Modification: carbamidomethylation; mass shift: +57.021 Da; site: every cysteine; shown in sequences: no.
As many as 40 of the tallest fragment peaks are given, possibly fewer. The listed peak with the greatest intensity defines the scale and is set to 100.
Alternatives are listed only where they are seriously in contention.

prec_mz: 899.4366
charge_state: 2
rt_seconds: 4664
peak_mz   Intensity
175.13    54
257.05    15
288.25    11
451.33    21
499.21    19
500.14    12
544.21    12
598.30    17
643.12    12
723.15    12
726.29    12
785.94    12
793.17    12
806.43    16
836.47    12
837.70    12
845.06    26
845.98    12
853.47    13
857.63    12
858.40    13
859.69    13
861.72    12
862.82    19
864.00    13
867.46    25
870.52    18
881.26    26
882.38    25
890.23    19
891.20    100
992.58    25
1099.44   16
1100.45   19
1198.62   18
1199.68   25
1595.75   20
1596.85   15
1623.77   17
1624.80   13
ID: NLQNNAEWVYQGAIR + a sodium ion in place of a proton (+21.982 Da) (site open) (0.40) / another sequence or form (0.60)
Neutral mass: 1796.859 Da
Peaks accounted for: {"175.13": "y1+", "288.25": "y2+", "544.21": "y5+", "785.94": "y13++", "806.43": "y7+", "992.58": "y8+", "1595.75": "a14+", "1623.77": "b14+", "1624.80": "b14+ iso1"}

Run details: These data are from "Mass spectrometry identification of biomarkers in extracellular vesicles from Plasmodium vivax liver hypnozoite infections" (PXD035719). Digestion protease: trypsin. Fragmentation was carried out by HCD, with Orbitrap Fusion Lumos as the instrument. Fragment masses are of low resolution, good to about 0.5 m/z.